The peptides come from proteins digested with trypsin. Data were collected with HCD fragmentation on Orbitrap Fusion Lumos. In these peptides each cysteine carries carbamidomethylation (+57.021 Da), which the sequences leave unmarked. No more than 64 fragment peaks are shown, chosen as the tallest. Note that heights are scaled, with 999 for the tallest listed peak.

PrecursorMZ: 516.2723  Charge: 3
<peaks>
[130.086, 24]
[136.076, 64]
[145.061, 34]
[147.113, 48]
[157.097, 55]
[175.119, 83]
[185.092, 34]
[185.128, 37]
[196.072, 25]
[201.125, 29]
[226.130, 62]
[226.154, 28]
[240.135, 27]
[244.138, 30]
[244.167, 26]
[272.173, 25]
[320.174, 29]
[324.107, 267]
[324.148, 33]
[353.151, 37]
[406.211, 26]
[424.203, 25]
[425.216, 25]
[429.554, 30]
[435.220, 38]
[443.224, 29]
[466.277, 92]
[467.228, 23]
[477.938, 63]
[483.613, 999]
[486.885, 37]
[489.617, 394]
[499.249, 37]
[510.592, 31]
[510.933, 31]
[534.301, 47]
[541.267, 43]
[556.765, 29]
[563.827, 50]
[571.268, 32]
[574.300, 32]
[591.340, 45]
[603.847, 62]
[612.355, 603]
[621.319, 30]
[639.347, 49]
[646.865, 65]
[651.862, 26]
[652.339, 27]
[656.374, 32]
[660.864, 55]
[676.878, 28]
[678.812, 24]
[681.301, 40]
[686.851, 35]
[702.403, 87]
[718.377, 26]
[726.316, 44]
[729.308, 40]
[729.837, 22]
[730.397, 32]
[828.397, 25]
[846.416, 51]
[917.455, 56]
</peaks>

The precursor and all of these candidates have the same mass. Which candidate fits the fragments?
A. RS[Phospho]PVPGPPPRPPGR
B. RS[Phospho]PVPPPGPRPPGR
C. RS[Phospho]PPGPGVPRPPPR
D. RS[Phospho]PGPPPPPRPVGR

C, RS[Phospho]PPGPGVPRPPPR. Ion matches (b and y): 5 for A, 5 for B, 9 for C and 5 for D.

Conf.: confident
Peak identities:
internal GV 157.097
y1 175.119
b2-98 226.130
y2 272.173
b2 324.107
internal PPGPG 406.211
y4 466.277
precursor-98^3 483.613
precursor-17^3 510.592
b10^2 541.267
y11^2 563.827
y12-17^2 603.847
y12^2 612.355
y13-98^2 646.865
b13^2 686.851
y6-17 702.403
b7 729.308
b8-98 730.397